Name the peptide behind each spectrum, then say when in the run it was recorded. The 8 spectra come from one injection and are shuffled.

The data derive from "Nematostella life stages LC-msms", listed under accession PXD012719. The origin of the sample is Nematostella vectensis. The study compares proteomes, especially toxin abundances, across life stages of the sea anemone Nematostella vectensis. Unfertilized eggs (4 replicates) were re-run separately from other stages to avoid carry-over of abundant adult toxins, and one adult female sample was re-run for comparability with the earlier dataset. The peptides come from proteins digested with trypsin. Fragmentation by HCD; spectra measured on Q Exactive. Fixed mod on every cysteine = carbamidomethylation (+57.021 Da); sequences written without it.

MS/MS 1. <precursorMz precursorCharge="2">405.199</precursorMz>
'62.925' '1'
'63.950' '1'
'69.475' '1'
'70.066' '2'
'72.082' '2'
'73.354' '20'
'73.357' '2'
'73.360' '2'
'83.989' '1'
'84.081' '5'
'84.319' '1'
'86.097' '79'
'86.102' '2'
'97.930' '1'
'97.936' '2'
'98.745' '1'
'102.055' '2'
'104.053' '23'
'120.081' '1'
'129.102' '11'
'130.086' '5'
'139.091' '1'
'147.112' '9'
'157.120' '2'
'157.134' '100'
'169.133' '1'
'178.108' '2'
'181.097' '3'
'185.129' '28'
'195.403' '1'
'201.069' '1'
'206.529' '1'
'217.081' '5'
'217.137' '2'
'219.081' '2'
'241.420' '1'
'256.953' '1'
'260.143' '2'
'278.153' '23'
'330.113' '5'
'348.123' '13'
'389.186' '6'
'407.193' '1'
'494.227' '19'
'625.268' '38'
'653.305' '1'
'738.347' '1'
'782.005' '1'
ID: ALMSEMK
Conf.: secure, 99%
Identified fragments:
m/z 147.112: y1+
m/z 278.153: y2+
m/z 407.193: y3+
m/z 494.227: y4+
m/z 625.268: y5+
m/z 738.347: y6+
m/z 185.129: b2+
m/z 129.102: y1-H2O+
m/z 130.086: y1-NH3+
m/z 260.143: y2-H2O+
m/z 389.186: y3-H2O+
m/z 157.134: a2+
m/z 201.069: MS-H2O internal
m/z 217.081: SE internal
m/z 219.081: MS internal
m/z 330.113: MSE-H2O internal
m/z 348.123: MSE internal
m/z 84.081: imm(K-NH3)
m/z 86.097: imm(L/I)
m/z 102.055: imm(E)
m/z 104.053: imm(M)
RT: 51.9 min

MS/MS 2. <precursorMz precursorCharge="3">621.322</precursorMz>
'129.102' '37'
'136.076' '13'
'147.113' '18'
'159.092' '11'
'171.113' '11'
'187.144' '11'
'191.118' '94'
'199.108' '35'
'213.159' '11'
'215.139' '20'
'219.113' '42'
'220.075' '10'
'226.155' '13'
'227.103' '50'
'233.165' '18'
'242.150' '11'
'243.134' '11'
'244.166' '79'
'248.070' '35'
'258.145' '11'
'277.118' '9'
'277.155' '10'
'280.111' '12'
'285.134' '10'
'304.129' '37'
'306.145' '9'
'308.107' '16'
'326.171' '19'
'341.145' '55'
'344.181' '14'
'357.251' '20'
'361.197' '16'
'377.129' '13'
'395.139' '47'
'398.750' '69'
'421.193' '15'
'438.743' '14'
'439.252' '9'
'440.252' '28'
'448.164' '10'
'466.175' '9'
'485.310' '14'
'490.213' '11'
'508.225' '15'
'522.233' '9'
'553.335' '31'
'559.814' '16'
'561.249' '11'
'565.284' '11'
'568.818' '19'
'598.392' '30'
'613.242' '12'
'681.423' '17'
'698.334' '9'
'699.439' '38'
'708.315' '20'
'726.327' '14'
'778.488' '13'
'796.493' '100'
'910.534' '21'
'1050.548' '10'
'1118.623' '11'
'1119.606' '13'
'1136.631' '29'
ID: AFSCFLPENPTLQLPK
Conf.: secure, 99%
Identified fragments:
m/z 147.113: y1+
m/z 244.166: y2+
m/z 357.251: y3+
m/z 485.310: y4+
m/z 598.392: y5+
m/z 699.439: y6+
m/z 796.493: y7+
m/z 398.750: y7++
m/z 910.534: y8+
m/z 1136.631: y10+
m/z 568.818: y10++
m/z 219.113: b2+
m/z 306.145: b3+
m/z 466.175: b4+
m/z 613.242: b5+
m/z 726.327: b6+
m/z 129.102: y1-H2O+
m/z 226.155: y2-H2O+
m/z 681.423: y6-H2O+
m/z 778.488: y7-H2O+
m/z 1118.623: y10-H2O+
m/z 1119.606: y10-NH3+
m/z 559.814: y10-H2O++
m/z 448.164: b4-H2O+
m/z 708.315: b6-H2O+
m/z 191.118: a2+
m/z 698.334: a6+
m/z 171.113: PT-CO internal
m/z 187.144: TL-CO internal
m/z 199.108: PT internal
m/z 215.139: TL internal
m/z 220.075: SC-CO internal
m/z 227.103: PE internal
m/z 242.150: LQ internal
m/z 248.070: SC internal
m/z 280.111: CF-CO internal
m/z 308.107: CF internal
m/z 341.145: PEN internal
m/z 377.129: FSC-H2O internal
m/z 395.139: FSC internal
m/z 421.193: CFL internal
m/z 440.252: PTLQ internal
m/z 508.225: SCFL internal
m/z 553.335: PTLQL internal
RT: 113.2 min

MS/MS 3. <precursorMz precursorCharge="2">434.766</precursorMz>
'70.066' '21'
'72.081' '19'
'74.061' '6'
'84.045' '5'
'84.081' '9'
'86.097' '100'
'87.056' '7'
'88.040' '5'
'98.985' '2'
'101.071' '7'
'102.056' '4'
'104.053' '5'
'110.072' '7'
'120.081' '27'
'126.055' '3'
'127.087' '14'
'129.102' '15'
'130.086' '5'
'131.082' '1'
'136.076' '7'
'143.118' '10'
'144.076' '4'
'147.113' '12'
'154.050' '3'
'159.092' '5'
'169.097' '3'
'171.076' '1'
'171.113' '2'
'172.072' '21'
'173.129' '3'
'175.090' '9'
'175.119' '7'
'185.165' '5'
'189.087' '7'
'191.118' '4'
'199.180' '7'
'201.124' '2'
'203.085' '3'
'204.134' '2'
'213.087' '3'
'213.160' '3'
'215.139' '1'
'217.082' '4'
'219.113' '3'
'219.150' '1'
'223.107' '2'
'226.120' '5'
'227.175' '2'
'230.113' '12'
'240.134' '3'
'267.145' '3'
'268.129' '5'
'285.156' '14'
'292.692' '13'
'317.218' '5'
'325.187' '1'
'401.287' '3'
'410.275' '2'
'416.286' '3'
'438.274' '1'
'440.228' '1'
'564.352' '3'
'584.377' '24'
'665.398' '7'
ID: NGLPAVGLK
Conf.: secure, 99%
Identified fragments:
m/z 147.113: y1+
m/z 317.218: y3+
m/z 416.286: y4+
m/z 584.377: y6+
m/z 292.692: y6++
m/z 172.072: b2+
m/z 285.156: b3+
m/z 129.102: y1-H2O+
m/z 130.086: y1-NH3+
m/z 267.145: b3-H2O+
m/z 268.129: b3-NH3+
m/z 87.056: a1+
m/z 144.076: a2+
m/z 143.118: GL-CO internal
m/z 169.097: PA internal
m/z 171.113: GL internal
m/z 325.187: PAVG internal
m/z 438.274: PAVGL internal
m/z 70.066: imm(P)
m/z 72.081: imm(V)
m/z 84.081: imm(K-NH3)
m/z 86.097: imm(L/I)
RT: 64.0 min

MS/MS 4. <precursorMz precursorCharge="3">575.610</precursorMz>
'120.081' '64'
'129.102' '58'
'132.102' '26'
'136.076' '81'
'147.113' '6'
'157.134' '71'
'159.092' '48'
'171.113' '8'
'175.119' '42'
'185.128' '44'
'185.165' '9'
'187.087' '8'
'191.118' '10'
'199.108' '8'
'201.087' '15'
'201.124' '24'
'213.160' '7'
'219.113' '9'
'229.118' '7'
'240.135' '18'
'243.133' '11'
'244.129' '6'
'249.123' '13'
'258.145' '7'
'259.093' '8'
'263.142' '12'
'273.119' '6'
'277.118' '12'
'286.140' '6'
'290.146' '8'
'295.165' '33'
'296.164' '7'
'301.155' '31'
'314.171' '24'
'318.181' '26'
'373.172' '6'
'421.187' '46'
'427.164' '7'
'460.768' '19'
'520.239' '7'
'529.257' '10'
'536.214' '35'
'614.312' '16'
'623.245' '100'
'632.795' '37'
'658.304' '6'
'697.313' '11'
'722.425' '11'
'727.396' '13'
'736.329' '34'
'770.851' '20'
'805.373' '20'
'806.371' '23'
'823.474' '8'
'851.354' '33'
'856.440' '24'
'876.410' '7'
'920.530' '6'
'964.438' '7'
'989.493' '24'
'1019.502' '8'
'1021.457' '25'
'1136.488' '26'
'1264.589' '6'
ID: LAFEKDGLDISDMDR
Conf.: secure, 99%
Identified fragments:
m/z 175.119: y1+
m/z 290.146: y2+
m/z 421.187: y3+
m/z 536.214: y4+
m/z 623.245: y5+
m/z 736.329: y6+
m/z 851.354: y7+
m/z 964.438: y8+
m/z 1021.457: y9+
m/z 1136.488: y10+
m/z 1264.589: y11+
m/z 632.795: y11++
m/z 697.313: y12++
m/z 770.851: y13++
m/z 806.371: y14++
m/z 185.128: b2+
m/z 989.493: b9+
m/z 273.119: y2-NH3+
m/z 157.134: a2+
m/z 171.113: GL internal
m/z 191.118: AF-CO internal
m/z 201.124: IS internal
m/z 219.113: AF internal
m/z 229.118: LD internal
m/z 240.135: EK-H2O internal
m/z 244.129: KD internal
m/z 249.123: FE-CO internal
m/z 258.145: EK internal
m/z 277.118: FE internal
m/z 286.140: DGL internal
m/z 373.172: EKD internal
m/z 520.239: FEKD internal
m/z 120.081: imm(F)
RT: 88.8 min

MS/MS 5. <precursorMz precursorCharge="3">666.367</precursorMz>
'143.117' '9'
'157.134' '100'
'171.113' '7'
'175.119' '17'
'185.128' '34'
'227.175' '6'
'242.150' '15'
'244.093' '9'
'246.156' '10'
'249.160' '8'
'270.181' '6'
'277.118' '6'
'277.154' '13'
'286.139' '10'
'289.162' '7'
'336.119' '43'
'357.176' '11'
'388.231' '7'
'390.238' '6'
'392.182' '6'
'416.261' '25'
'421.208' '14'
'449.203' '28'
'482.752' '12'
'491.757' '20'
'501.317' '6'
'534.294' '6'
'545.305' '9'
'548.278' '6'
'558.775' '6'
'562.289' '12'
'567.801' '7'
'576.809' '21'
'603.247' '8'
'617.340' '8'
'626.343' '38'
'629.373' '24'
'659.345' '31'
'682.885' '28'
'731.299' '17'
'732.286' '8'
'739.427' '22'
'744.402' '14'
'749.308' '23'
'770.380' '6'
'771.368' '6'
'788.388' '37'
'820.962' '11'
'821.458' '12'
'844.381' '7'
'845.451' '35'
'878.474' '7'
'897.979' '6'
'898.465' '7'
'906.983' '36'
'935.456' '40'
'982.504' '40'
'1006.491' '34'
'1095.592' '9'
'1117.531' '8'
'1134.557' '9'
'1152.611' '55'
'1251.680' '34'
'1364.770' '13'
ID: ALGDYLIVGLHTDQIVNR
Conf.: secure, 99%
Identified fragments:
m/z 175.119: y1+
m/z 289.162: y2+
m/z 388.231: y3+
m/z 501.317: y4+
m/z 629.373: y5+
m/z 744.402: y6+
m/z 845.451: y7+
m/z 982.504: y8+
m/z 491.757: y8++
m/z 1095.592: y9+
m/z 1152.611: y10+
m/z 576.809: y10++
m/z 1251.680: y11+
m/z 626.343: y11++
m/z 1364.770: y12+
m/z 682.885: y12++
m/z 739.427: y13++
m/z 820.962: y14++
m/z 878.474: y15++
m/z 906.983: y16++
m/z 185.128: b2+
m/z 242.150: b3+
m/z 357.176: b4+
m/z 482.752: y8-H2O++
m/z 567.801: y10-H2O++
m/z 617.340: y11-H2O++
m/z 897.979: y16-H2O++
m/z 898.465: y16-NH3++
m/z 157.134: a2+
m/z 143.117: LG-CO internal
m/z 171.113: LG internal
m/z 227.175: LI internal
m/z 244.093: DQ internal
m/z 249.160: YL-CO internal
m/z 270.181: IVG internal
m/z 277.154: YL internal
m/z 286.139: LGD internal
m/z 336.119: GDY internal
m/z 390.238: YLI internal
m/z 392.182: DYL internal
m/z 449.203: LGDY internal
m/z 821.458: y14++ isotope
RT: 108.3 min

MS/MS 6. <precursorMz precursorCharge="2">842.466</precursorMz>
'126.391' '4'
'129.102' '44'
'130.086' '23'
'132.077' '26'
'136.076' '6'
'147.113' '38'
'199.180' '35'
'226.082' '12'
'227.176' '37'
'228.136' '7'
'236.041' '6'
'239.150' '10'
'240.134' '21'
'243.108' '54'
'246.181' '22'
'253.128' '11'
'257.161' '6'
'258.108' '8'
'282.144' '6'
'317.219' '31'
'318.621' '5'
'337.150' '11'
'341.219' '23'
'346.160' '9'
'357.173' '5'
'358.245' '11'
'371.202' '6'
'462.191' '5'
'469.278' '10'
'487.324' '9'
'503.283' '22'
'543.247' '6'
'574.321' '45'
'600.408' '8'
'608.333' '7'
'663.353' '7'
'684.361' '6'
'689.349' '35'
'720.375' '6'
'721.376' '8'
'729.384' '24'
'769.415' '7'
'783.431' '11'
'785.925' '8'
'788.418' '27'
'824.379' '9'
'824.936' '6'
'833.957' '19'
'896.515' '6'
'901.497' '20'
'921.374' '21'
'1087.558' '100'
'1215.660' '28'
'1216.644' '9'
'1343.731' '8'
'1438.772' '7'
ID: LLNQKGELVDAGEAVK
Conf.: secure, 99%
Identified fragments:
m/z 147.113: y1+
m/z 246.181: y2+
m/z 317.219: y3+
m/z 503.283: y5+
m/z 574.321: y6+
m/z 689.349: y7+
m/z 788.418: y8+
m/z 901.497: y9+
m/z 1087.558: y11+
m/z 1215.660: y12+
m/z 608.333: y12++
m/z 729.384: y14++
m/z 785.925: y15++
m/z 227.176: b2+
m/z 341.219: b3+
m/z 469.278: b4+
m/z 783.431: b7+
m/z 896.515: b8+
m/z 684.361: b13++
m/z 769.415: b15++
m/z 129.102: y1-H2O+
m/z 130.086: y1-NH3+
m/z 663.353: y13-H2O++
m/z 720.375: y14-H2O++
m/z 199.180: a2+
m/z 833.957: precursor-NH3++
m/z 228.136: LN internal
m/z 243.108: NQ internal
m/z 257.161: QK internal
m/z 258.108: AGE internal
m/z 371.202: NQK internal
RT: 61.0 min

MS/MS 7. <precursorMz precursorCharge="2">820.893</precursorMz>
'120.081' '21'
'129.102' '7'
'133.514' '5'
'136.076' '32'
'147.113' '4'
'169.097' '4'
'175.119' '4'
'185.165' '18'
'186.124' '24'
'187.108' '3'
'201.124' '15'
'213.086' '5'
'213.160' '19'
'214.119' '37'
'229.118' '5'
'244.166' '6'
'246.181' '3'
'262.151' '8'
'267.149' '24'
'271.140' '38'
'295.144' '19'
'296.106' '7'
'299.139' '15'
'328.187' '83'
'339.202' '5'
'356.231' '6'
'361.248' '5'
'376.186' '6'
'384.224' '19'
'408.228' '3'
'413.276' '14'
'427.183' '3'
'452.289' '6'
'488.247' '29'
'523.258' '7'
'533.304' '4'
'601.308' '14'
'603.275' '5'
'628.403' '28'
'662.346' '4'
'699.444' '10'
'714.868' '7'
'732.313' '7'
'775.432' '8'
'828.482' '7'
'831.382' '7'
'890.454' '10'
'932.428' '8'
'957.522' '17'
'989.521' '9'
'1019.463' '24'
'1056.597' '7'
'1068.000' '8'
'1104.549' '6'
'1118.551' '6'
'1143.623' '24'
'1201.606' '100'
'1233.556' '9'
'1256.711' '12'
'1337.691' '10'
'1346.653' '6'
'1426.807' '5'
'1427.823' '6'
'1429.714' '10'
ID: FFLDVSTVEDPESR
Conf.: secure, 99%
Identified fragments:
m/z 175.119: y1+
m/z 262.151: y2+
m/z 488.247: y4+
m/z 603.275: y5+
m/z 732.313: y6+
m/z 831.382: y7+
m/z 932.428: y8+
m/z 1019.463: y9+
m/z 1233.556: y11+
m/z 1346.653: y12+
m/z 295.144: b2+
m/z 408.228: b3+
m/z 523.258: b4+
m/z 267.149: a2+
m/z 328.187: LDV internal
m/z 376.186: FLD internal
m/z 120.081: imm(F)
RT: 107.4 min

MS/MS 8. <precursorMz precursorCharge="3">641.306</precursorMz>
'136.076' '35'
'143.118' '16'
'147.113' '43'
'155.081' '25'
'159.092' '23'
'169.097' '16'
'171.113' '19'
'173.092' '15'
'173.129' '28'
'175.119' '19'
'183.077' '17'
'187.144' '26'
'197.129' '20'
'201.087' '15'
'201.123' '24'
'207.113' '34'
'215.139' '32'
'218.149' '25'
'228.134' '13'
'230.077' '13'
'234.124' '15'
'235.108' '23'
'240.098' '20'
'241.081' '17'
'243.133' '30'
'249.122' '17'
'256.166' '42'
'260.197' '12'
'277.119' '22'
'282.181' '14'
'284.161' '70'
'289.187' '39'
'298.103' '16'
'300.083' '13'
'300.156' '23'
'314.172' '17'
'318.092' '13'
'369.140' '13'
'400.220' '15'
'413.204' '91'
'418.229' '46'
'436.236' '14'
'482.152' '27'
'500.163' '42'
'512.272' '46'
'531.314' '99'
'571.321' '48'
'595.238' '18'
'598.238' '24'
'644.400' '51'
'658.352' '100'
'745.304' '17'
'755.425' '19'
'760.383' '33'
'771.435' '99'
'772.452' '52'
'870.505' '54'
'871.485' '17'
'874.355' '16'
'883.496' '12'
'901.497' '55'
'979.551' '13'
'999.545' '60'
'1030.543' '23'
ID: EADDSLNFEEQILEAAK
Conf.: secure, 99%
Identified fragments:
m/z 147.113: y1+
m/z 218.149: y2+
m/z 289.187: y3+
m/z 418.229: y4+
m/z 531.314: y5+
m/z 644.400: y6+
m/z 772.452: y7+
m/z 901.497: y8+
m/z 1030.543: y9+
m/z 201.087: b2+
m/z 745.304: b7+
m/z 201.123: y2-NH3+
m/z 400.220: y4-H2O+
m/z 755.425: y7-NH3+
m/z 883.496: y8-H2O+
m/z 183.077: b2-H2O+
m/z 298.103: b3-H2O+
m/z 500.163: b5-H2O+
m/z 874.355: b8-H2O+
m/z 173.092: a2+
m/z 300.083: DDS-H2O internal
m/z 314.172: LEA internal
m/z 318.092: DDS internal
RT: 120.5 min